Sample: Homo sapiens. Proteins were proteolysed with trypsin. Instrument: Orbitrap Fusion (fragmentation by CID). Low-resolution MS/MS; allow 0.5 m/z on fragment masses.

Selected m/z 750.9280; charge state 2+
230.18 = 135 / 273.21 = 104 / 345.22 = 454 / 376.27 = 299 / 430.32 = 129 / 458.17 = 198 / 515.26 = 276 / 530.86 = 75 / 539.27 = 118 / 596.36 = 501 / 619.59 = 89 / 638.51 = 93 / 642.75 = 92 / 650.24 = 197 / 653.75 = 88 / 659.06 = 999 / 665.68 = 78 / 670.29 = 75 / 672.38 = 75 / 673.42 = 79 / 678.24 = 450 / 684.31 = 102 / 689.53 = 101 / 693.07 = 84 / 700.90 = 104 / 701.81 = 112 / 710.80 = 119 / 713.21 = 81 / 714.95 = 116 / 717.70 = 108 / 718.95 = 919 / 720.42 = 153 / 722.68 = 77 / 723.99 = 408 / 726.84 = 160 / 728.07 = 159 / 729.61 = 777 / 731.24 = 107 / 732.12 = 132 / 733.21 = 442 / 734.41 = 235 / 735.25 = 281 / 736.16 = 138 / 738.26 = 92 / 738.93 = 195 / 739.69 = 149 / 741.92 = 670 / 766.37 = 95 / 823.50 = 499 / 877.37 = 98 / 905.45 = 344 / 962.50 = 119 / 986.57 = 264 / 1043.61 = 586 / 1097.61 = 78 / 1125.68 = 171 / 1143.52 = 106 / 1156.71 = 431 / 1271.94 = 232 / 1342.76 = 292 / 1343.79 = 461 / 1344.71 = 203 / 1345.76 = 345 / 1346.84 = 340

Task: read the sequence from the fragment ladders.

The precursor at m/z 750.9280 with charge 2+ has a neutral mass of 1499.841 Da.

Series: y; read from: C-terminus; start: water plus a proton (19.018):
y1 376.27: +357.25 = K(+229.16)
y2 539.27: +163.00 = Y
y3 596.36: +57.09 = G
y? 766.37: +170.01 = a gap that fits A + V, or G + L/I (order open)
y? 823.50: +57.13 = G
y? 986.57: +163.07 = Y
y? 1043.61: +57.04 = G
y? 1156.71: +113.10 = L/I
How far from the last y ion to MH+? 344.14 = D with the terminal +229.16

b ladder (N-terminus first), start = proton (1.007):
b1 345.22: +344.21 = D with the terminal +229.16
b2 458.17: +112.95 = L/I
b3 515.26: +57.09 = G
b4 678.24: +162.98 = Y
b5 735.25: +57.01 = G
b? 905.45: +170.20 = a gap that fits A + V, or G + L/I (order open)
b? 962.50: +57.05 = G
b? 1125.68: +163.18 = Y
The gap from the last b ion to the whole peptide (MH+, less water) is 357.16, which corresponds to K(+229.16)

What the steps support is [TMT6plex]-DLGYG[gap 170.20]GYK[TMT6plex]; they leave the rest open. Mass does not tell L from I, so L stands for either.

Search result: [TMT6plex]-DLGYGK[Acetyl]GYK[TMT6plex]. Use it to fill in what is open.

K[Acetyl] accounts for the 170.20 gap (calc. 170.106).
Total: 1499.839 Da calculated, 1499.841 Da from the precursor.

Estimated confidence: 99%
Peak annotations: {"345.22": "b1", "376.27": "y1", "430.32": "a2", "458.17": "b2", "515.26": "b3", "539.27": "y2", "596.36": "y3", "678.24": "b4", "735.25": "b5", "736.16": "b5 isotope", "741.92": "precursor-H2O++", "766.37": "y4", "823.50": "y5", "905.45": "b6", "962.50": "b7", "986.57": "y6", "1043.61": "y7", "1097.61": "a8", "1125.68": "b8", "1156.71": "y8"}